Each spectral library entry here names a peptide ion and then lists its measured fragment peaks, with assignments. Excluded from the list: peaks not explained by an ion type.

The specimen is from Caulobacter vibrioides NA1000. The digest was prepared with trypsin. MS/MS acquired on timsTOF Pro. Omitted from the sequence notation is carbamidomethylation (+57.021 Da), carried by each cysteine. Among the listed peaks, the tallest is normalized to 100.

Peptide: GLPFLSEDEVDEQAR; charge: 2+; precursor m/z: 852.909
358.211 = 4 [int. LPF]
374.213 = 5 [y3+]
415.235 = 19 [b4+]
500.322 = 9 [a5+]
503.257 = 3 [y4+]
528.321 = 25 [b5+]
574.288 = 5 [int. PFLSE]
615.348 = 14 [b6+]
618.281 = 10 [y5+]
717.349 = 12 [y6+]
726.389 = 3 [b7-H2O+]
744.388 = 3 [b7+]
767.853 = 93 [y13++]
844.398 = 8 [precursor-NH3++]
846.388 = 12 [y7+]
943.401 = 7 [y8-H2O+]
961.427 = 10 [y8+]
1087.526 = 7 [b10+]
1090.465 = 18 [y9+]
1177.492 = 44 [y10+]
1290.578 = 12 [y11+]
1516.691 = 23 [y13-H2O+]
1704.806 = 100 [precursor+]
Assignment confidence: 99%